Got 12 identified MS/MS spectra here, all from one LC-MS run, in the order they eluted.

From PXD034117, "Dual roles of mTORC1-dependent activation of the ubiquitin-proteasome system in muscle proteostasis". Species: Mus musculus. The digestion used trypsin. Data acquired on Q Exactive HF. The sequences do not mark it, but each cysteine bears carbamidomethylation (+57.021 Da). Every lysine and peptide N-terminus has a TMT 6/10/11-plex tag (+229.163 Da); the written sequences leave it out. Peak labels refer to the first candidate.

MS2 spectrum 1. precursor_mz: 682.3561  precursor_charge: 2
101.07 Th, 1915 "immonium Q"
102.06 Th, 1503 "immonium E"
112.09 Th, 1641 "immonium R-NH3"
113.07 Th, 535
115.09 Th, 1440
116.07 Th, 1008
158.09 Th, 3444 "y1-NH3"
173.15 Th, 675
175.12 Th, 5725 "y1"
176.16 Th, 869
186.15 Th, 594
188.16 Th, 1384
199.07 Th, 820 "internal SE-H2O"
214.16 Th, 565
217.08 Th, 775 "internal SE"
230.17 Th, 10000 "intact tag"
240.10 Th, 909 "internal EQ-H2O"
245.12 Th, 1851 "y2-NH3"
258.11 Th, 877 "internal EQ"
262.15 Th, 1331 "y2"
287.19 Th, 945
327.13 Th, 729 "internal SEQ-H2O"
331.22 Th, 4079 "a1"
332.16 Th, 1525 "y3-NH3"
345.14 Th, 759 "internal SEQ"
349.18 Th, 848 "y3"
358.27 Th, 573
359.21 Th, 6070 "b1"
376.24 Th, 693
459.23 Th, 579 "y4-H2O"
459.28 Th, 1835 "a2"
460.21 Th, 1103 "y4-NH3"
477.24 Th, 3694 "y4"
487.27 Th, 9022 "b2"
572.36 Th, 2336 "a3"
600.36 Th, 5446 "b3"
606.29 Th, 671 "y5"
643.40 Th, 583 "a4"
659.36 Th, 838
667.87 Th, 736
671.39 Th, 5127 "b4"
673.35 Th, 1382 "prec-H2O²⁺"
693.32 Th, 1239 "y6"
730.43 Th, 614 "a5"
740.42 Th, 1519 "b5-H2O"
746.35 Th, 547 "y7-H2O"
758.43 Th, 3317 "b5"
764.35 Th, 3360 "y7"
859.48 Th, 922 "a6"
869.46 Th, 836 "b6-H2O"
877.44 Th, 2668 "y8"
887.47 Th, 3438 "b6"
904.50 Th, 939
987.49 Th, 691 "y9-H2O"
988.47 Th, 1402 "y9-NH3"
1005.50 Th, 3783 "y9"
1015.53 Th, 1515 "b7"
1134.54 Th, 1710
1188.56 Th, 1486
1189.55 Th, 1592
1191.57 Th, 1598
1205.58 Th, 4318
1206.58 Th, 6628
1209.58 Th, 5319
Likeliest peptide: EQIASEQSSR (very strong, 99%)

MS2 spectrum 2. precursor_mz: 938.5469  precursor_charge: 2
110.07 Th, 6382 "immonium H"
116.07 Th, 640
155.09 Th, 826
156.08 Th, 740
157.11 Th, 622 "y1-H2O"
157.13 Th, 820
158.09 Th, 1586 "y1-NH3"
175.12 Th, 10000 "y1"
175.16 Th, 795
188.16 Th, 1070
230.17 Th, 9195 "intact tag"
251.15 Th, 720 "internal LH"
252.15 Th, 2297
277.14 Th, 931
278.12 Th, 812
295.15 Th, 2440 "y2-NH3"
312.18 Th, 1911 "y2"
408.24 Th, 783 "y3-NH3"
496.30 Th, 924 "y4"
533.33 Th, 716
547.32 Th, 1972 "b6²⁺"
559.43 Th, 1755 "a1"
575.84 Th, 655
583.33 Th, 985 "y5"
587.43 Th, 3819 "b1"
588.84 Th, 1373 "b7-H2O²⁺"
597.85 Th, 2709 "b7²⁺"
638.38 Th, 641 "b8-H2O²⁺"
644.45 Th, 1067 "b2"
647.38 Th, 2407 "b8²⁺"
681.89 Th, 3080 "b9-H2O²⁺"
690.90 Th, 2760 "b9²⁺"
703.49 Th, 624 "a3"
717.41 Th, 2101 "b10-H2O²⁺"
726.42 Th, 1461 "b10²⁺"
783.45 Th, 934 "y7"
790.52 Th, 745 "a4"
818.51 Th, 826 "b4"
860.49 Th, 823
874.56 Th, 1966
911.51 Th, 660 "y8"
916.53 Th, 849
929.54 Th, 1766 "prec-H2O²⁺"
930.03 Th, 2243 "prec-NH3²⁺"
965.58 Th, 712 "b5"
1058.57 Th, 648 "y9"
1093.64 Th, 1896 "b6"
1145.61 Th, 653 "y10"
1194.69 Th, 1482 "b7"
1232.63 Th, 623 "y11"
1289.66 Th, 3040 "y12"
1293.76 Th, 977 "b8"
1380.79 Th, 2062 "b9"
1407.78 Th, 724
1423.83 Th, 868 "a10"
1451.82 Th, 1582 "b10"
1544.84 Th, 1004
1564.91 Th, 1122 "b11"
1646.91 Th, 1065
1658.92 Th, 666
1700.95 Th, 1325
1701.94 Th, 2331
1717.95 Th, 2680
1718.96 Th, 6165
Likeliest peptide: KGSSFQTVSALHR (very strong, 99%)

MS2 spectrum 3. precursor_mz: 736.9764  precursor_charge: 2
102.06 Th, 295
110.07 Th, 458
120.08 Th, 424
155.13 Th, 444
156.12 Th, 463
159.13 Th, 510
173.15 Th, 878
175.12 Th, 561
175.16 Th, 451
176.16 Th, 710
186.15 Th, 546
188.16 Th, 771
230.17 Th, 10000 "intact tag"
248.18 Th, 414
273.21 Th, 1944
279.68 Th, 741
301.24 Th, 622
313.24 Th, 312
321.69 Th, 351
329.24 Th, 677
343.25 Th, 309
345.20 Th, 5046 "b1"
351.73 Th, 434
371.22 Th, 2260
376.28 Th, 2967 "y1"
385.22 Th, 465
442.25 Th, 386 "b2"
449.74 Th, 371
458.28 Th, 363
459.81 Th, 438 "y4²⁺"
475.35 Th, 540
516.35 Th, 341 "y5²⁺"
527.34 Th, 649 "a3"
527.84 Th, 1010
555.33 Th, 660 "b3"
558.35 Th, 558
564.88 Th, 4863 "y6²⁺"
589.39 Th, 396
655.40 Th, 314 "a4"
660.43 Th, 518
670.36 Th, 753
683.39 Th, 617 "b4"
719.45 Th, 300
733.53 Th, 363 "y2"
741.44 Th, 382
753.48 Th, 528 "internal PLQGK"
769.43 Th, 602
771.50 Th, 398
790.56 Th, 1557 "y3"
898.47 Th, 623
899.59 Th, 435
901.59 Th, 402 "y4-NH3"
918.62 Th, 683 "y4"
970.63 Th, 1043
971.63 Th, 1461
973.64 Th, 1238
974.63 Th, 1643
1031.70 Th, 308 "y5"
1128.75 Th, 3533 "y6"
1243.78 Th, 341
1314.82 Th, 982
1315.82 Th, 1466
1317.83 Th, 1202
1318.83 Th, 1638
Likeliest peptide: DPLQGKK (very strong, 99%)

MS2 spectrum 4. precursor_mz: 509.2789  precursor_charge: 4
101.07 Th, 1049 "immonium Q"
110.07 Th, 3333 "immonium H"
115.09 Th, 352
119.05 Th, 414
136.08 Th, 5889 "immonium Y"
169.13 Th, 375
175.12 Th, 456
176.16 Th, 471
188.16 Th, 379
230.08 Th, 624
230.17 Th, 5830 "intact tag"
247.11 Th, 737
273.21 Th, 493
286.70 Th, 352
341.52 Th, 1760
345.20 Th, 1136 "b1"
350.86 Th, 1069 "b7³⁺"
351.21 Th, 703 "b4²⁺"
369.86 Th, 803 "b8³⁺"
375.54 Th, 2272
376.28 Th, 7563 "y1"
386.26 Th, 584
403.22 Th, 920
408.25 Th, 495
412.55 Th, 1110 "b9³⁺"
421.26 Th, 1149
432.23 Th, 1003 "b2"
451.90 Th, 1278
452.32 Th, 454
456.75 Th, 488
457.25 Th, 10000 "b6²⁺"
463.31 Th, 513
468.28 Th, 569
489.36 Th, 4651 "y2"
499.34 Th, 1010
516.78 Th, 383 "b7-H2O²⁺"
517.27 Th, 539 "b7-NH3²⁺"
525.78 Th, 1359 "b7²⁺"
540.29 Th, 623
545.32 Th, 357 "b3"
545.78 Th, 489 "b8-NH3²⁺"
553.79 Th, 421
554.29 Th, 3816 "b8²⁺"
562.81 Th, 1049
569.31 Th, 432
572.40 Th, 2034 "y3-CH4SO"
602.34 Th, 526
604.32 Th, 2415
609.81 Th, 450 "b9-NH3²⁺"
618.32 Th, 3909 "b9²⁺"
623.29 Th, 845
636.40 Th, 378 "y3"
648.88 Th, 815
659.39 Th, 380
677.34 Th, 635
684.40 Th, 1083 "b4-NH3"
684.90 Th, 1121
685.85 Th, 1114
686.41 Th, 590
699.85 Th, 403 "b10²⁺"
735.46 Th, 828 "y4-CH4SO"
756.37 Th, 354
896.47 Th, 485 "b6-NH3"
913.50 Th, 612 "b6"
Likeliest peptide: DSLRPDHGQYM[Oxidation]IK (very strong, 99%)

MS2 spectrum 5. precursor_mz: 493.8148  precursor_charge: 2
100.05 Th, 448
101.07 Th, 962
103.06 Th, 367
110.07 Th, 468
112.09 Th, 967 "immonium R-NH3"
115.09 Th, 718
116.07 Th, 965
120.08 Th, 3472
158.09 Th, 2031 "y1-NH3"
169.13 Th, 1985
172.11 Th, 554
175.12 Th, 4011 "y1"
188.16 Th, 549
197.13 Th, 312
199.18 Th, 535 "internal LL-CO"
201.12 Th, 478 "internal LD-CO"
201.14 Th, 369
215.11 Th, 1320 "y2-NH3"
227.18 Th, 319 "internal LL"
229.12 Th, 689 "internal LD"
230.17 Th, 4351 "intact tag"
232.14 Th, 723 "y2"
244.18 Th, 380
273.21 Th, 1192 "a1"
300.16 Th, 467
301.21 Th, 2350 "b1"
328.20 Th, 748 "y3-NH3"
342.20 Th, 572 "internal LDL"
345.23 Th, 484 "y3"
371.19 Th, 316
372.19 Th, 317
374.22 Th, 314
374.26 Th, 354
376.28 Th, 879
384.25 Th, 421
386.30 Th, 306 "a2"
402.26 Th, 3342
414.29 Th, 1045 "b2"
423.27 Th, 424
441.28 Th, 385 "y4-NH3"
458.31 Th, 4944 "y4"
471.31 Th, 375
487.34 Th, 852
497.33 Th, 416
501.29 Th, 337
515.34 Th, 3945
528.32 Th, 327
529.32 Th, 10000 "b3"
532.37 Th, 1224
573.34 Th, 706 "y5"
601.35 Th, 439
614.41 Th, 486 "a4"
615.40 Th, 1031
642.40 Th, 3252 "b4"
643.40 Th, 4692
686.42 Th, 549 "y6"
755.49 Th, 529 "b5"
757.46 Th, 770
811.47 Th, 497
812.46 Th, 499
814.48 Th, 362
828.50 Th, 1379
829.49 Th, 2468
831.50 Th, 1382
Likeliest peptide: ALDLLGR (strong, 90%); else AIDLLGR (very weak, 10%)
I/L variants: identical fragment masses.

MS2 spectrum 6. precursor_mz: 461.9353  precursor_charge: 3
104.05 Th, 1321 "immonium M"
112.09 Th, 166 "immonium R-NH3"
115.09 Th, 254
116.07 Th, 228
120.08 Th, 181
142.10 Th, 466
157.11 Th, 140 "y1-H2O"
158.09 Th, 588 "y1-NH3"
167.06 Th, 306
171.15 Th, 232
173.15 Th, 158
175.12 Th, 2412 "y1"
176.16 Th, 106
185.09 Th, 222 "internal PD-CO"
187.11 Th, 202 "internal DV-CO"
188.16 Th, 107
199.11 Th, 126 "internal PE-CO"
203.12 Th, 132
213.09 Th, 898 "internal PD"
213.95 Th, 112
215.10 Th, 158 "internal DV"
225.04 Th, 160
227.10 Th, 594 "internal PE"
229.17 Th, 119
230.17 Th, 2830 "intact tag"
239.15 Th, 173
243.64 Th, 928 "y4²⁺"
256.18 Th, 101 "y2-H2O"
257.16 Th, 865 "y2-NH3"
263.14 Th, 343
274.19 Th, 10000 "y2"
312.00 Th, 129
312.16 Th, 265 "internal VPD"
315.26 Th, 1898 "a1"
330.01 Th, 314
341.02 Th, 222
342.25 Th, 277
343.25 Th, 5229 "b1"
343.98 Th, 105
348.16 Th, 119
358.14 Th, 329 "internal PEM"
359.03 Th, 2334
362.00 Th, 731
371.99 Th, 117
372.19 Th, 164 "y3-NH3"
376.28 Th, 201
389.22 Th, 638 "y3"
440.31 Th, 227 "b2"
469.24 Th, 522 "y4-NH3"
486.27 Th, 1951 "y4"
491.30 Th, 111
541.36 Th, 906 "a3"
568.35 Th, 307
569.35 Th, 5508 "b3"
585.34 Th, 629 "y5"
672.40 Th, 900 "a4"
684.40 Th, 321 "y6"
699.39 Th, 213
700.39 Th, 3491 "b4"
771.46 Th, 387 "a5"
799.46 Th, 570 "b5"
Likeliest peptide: IPEMVVPDVR (very strong, 99%)

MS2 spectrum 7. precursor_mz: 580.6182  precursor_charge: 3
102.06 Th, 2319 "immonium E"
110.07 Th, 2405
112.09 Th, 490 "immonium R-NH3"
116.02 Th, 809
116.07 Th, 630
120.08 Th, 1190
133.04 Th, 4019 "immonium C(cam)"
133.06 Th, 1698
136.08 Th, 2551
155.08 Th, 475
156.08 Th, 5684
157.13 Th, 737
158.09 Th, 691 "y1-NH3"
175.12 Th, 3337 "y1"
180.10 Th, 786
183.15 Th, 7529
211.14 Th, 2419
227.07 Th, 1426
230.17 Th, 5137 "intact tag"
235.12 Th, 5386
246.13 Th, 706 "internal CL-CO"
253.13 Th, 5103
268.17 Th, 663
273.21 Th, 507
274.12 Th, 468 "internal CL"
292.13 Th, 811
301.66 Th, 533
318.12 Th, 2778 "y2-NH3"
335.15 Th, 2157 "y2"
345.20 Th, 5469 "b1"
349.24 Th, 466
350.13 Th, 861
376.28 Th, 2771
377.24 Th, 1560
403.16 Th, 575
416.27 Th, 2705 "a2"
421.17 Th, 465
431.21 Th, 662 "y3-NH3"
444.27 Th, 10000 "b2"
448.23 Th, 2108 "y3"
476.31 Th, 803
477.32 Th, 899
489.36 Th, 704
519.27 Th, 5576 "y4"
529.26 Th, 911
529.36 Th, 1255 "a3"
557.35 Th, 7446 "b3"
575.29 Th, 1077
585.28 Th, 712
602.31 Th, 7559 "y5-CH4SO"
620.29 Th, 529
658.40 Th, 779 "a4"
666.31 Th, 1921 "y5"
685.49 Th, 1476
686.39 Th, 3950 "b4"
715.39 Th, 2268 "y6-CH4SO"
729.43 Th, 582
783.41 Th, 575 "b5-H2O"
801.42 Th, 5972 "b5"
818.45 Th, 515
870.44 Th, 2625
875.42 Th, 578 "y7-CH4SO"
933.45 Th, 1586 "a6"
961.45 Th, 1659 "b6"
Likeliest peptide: DVIEDCLM[Oxidation]ALCR (very strong, 99%)

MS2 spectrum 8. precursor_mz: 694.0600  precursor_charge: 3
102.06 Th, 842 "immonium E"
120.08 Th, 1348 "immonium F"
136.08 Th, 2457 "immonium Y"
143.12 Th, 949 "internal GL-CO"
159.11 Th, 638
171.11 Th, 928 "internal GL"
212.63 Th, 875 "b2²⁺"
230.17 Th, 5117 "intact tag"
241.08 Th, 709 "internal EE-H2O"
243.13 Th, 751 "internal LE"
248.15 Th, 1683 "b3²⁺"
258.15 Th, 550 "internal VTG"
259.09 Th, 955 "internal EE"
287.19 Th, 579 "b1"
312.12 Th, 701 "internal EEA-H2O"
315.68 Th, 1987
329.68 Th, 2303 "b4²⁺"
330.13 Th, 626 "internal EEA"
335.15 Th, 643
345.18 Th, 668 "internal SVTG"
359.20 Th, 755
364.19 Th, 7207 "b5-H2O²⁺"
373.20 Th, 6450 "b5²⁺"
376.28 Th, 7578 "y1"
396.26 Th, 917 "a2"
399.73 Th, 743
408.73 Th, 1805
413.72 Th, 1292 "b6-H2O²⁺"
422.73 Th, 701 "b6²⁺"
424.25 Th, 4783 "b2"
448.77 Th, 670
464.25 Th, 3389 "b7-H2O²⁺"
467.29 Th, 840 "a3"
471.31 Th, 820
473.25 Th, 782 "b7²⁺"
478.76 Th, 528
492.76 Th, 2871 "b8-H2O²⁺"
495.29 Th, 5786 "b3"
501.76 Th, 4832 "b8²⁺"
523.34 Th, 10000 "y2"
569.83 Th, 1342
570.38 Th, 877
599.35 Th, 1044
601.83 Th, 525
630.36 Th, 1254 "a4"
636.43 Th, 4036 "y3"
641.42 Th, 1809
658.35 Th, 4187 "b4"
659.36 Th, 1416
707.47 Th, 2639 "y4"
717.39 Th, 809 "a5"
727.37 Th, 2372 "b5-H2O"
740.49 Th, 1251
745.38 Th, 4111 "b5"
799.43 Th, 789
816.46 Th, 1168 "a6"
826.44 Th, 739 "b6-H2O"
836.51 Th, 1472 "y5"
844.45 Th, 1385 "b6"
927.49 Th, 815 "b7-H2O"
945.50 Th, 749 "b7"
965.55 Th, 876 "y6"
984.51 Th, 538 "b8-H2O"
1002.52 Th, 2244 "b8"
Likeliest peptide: GHAYSVTGLEEALFK (very strong, 99%)

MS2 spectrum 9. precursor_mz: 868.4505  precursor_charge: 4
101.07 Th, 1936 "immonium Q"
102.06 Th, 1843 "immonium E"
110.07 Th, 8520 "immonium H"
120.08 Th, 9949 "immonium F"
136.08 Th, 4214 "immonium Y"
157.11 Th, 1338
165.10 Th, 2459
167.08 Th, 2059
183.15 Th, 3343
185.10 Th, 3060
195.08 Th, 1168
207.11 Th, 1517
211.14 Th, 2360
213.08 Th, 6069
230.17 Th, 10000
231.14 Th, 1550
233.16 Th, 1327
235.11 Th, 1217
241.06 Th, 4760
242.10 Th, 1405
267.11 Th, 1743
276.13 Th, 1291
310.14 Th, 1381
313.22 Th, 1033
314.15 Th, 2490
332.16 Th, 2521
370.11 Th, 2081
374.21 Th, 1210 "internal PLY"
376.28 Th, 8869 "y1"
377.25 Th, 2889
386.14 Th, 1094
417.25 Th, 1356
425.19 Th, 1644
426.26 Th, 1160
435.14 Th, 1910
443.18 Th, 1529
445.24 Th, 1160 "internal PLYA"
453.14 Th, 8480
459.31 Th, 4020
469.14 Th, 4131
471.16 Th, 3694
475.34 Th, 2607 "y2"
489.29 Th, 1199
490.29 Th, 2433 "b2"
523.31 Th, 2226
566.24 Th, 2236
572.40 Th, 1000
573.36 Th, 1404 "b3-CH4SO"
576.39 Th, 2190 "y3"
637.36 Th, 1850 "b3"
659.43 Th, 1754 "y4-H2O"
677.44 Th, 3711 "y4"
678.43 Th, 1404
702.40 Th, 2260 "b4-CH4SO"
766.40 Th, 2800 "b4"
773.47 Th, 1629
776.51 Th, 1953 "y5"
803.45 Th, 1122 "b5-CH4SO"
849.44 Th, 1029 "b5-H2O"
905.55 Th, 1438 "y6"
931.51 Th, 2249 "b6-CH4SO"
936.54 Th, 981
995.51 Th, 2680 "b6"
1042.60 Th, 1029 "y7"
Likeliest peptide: M[Oxidation]LFETQPLYAIQDHEGFYHEVTTVK (strong, 90%)

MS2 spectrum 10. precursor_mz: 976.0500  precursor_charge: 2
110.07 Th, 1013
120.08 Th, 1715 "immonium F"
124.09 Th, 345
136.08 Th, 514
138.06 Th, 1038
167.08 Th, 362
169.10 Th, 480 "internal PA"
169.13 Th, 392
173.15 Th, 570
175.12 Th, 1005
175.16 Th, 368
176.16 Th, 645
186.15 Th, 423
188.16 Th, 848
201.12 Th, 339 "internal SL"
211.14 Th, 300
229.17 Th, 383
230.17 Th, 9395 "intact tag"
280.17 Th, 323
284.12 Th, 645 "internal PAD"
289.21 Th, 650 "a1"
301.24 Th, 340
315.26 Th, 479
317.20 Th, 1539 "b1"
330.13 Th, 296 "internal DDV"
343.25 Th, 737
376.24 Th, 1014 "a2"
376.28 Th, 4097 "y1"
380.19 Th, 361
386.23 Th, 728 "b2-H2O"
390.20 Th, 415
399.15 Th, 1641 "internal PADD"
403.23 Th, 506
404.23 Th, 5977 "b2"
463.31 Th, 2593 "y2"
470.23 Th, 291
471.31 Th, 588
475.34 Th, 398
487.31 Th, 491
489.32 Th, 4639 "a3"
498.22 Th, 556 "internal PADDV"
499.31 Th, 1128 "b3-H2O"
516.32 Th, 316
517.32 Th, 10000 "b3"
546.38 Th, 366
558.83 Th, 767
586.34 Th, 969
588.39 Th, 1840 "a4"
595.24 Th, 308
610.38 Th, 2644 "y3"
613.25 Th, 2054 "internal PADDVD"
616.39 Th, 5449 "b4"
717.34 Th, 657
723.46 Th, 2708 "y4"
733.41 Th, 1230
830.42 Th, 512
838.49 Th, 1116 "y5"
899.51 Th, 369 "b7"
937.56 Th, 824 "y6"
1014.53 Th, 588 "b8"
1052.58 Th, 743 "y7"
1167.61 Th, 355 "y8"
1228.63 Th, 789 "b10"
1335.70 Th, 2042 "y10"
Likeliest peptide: SSLVPADDVDIFSK (very strong, 99%)

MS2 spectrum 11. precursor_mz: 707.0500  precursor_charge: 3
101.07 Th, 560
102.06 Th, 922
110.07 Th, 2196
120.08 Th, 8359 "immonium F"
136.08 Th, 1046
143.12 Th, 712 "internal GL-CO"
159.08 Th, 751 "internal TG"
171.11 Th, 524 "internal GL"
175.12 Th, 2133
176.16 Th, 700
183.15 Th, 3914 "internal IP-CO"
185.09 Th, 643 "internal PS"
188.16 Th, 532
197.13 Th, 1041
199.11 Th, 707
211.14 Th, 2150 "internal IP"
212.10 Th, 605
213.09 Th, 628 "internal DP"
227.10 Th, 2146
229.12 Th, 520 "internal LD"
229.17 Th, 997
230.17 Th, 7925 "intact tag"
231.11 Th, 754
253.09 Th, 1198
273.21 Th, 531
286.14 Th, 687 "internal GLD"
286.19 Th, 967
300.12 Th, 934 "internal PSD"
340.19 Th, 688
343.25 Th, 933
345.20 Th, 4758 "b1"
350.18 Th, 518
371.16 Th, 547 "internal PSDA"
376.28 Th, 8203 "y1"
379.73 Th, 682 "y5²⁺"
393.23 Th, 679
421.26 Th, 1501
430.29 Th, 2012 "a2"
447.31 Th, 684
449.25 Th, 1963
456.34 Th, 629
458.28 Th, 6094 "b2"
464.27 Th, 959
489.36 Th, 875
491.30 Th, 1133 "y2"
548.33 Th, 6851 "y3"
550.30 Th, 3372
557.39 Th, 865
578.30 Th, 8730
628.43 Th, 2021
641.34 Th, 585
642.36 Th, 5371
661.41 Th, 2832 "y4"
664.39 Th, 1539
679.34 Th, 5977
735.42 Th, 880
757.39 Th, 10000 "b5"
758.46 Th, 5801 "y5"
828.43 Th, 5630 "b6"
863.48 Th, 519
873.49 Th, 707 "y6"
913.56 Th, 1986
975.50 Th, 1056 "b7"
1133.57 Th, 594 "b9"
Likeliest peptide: DIPSDAFTGLDPLGDK (very strong, 99%)

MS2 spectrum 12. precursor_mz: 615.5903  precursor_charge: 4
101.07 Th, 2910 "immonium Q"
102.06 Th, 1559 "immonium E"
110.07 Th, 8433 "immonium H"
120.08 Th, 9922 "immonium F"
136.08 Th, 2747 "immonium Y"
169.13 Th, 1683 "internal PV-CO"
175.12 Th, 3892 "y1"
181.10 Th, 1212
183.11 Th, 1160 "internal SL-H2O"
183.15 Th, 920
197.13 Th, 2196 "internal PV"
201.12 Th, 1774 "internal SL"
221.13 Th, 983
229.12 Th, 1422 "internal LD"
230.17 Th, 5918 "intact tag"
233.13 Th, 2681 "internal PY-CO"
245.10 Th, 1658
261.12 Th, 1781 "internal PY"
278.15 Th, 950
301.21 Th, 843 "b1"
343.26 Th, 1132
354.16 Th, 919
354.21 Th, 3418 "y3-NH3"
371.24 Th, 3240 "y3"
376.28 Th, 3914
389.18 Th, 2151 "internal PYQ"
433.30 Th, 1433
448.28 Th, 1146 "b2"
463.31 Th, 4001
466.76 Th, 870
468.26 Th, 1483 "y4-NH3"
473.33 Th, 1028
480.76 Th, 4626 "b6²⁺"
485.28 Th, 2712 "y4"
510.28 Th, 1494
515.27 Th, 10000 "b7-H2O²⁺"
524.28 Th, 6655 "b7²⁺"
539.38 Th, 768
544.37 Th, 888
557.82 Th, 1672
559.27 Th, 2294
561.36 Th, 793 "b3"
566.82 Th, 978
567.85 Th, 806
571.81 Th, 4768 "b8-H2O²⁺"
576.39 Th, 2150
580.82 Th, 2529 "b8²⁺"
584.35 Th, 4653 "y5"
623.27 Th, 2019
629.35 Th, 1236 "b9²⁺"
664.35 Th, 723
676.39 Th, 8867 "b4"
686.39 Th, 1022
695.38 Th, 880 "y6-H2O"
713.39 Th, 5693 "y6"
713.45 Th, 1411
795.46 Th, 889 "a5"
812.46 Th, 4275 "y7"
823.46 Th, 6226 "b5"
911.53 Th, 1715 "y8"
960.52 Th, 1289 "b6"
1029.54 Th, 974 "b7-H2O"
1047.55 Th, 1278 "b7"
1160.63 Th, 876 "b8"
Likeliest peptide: AFLDFHSLPYQVVEVNPVR (very strong, 99%)